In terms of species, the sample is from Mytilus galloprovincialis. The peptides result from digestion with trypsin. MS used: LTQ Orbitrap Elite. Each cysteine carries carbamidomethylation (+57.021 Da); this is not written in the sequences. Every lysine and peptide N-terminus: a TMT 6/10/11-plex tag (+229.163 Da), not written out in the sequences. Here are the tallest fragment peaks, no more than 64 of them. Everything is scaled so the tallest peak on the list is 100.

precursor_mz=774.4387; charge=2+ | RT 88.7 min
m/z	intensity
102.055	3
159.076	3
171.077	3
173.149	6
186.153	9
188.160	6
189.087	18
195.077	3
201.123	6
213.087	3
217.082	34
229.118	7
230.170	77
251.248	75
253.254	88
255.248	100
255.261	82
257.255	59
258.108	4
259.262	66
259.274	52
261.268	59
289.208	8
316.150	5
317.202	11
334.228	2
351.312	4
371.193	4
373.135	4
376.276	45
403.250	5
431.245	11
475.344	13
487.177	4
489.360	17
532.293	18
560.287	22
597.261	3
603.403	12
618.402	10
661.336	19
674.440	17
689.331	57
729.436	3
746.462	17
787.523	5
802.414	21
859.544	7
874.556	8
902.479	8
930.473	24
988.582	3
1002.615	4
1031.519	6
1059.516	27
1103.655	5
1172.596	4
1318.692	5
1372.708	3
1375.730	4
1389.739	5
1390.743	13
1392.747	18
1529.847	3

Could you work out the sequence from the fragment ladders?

The 2+ precursor ion, m/z 774.4387, has neutral mass 1546.863 Da.

y ions, from the C-terminus, starting at water plus a proton (19.018):
y1 376.276: +357.258 = K(+229.16)
y2 489.360: +113.084 = L/I
y3 618.402: +129.042 = E
y4 746.462: +128.060 = Q
y5 859.544: +113.082 = L/I
y6 988.582: +129.038 = E
What remains between the final y ion and the whole peptide (MH+)? 559.29 = an unassigned stretch

b ions read from the N-terminal end; the starting point is a proton (1.007):
b1 317.202: +316.195 = S with the terminal +229.16
b2 431.245: +114.043 = N
b3 560.287: +129.042 = E
b4 689.331: +129.044 = E
b5 802.414: +113.083 = L/I
b6 930.473: +128.059 = Q
b7 1059.516: +129.043 = E
b8 1172.596: +113.080 = L/I
Taking water and the last b ion from MH+ leaves 357.26 = K(+229.16)

Matched peptide: SNEEIQEIK. Calculated mass: 1546.861 Da. These steps cannot tell L from I.

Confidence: 0.99
Interpreted peaks: cleaved tag at 230.170 | b4 at 689.331 | y1 at 376.276 | b7 at 1059.516 | b6 at 930.473 | b3 at 560.287 | b5 at 802.414 | a4 at 661.336 | a3 at 532.293 | y2 at 489.360 | y4 at 746.462 | b1 at 317.202 | b2 at 431.245 | y3 at 618.402 | a6 at 902.479 | a1 at 289.208 | y5 at 859.544 | a7 at 1031.519 | a2 at 403.250 | internal EIQ at 371.193 | internal NEE at 373.135 | b8 at 1172.596 | y4-NH3 at 729.436 | imm. E at 102.055 | y6 at 988.582